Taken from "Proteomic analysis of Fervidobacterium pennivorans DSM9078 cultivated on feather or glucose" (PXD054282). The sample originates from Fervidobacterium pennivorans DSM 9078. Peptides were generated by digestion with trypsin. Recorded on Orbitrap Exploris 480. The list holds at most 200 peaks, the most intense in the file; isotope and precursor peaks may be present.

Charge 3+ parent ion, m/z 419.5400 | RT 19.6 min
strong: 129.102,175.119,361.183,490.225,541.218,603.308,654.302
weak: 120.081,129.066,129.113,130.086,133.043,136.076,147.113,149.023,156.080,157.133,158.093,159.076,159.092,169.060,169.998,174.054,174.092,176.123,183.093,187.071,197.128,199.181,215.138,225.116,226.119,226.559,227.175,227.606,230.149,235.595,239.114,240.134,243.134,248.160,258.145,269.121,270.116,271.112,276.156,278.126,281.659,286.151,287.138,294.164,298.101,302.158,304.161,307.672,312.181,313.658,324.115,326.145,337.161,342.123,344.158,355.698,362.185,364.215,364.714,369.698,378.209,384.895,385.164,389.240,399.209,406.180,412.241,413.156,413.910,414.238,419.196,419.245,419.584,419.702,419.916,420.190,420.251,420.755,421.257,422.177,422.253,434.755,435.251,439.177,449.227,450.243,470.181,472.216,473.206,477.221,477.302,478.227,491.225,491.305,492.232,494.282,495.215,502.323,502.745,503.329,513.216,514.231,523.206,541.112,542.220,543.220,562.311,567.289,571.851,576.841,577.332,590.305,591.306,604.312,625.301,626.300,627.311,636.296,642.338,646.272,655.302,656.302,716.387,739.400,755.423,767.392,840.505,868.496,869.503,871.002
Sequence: M[Oxidation]GHAGAIIEGER (very strong, 99%)
Formula: C51H85N17O18S
Calculated monoisotopic mass: 1255.5979 Da
Precursor error: +0.2 ppm
Backbone bonds with an ion: 9 of 11
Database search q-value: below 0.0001
Protein: Succinyl-CoA synthetase, alpha subunit (Ferpe_0306, H9UAA4)
Position in protein: 241-252
Taxon: Fervidobacterium pennivorans
Residues the ladder does not order: M1-H3
What each peak is: 129.066 = AG internal, 129.113 = imm R, 158.093 = y1-NH3, 159.076 = EG-CO internal, 169.060 = EG-H2O internal, 175.119 = y1, 176.123 = y1 13C, 187.071 = EG internal, 199.181 = II-CO internal, 215.138 = IE-CO internal, 227.175 = II internal, 235.595 = b5++, 243.134 = IE internal, 271.112 = b6++, 278.126 = b3-CH4SO, 286.151 = y2-H2O, 287.138 = y2-NH3, 302.158 = y5++, 304.161 = y2, 324.115 = b3-H2O, 337.161 = HAGA internal, 342.123 = b3, 344.158 = y3-NH3, 361.183 = y3, 362.185 = y3 13C, 385.164 = a4, 406.180 = b5-CH4SO, 413.156 = b4, 470.181 = b5, 472.216 = y4-H2O, 477.221 = b6-CH4SO, 478.227 = b6-CH4SO 13C, 490.225 = y4, 491.225 = y4 13C, 492.232 = y4 13C2, 523.206 = b6-H2O, 541.218 = b6, 542.220 = b6 13C, 543.220 = b6 13C2, 590.305 = b7-CH4SO, 591.306 = b7-CH4SO 13C, 603.308 = y5, 604.312 = y5 13C, 636.296 = b7-H2O, 654.302 = b7, 655.302 = b7 13C, 656.302 = b7 13C2, 716.387 = y6, 767.392 = b8